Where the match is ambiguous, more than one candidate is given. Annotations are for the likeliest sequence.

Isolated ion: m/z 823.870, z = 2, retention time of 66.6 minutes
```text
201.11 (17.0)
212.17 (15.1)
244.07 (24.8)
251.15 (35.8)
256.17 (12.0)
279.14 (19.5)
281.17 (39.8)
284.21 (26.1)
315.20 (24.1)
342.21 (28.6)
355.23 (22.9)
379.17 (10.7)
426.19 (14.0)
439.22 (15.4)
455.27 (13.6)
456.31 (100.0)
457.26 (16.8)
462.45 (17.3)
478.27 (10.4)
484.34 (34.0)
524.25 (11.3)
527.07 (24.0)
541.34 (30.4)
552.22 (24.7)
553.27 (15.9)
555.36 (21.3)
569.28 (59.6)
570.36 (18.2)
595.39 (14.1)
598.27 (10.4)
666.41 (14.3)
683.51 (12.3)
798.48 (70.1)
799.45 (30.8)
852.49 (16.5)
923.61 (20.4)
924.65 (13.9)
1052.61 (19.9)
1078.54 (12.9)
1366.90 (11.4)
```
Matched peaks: b2 212.17 | y2 281.17 | b4-NH3 439.22 | b4 456.31 | b4 13C 457.26 | y5 524.25 | a5 541.34 | b5-NH3 552.22 | b5 569.28 | b5 13C 570.36 | y6 595.39 | b6 666.41 | b7 852.49 | b8 923.61 | b8 13C 924.65 | b9 1052.61 | y10 1078.54 | b13 1366.90
Sequences that fit:
- NPEDIPWAEAGADYV	99%
PTMs: none | Elemental formula: C74H103N17O26 | Theoretical neutral mass: 1645.7260 Da | Bonds covered: 9 of 14 | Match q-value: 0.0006 | Neutral mass: 1645.725 Da | Specificity: one end was not made by the enzyme

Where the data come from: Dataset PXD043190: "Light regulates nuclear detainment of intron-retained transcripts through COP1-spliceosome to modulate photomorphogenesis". The sample is from Arabidopsis thaliana. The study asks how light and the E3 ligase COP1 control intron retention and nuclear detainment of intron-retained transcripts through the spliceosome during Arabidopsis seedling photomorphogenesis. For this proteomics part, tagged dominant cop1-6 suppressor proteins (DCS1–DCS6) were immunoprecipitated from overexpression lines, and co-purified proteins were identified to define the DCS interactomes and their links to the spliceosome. Conditions of this sample: genotype: DCS4 overexpression (Flag tag); treatment: immunoprecipitation bait DCS4 (Flag tag). Protease: trypsin. The instrument was Orbitrap Fusion, and the fragmentation method was HCD. Fragment masses are of low resolution, good to about 0.5 m/z.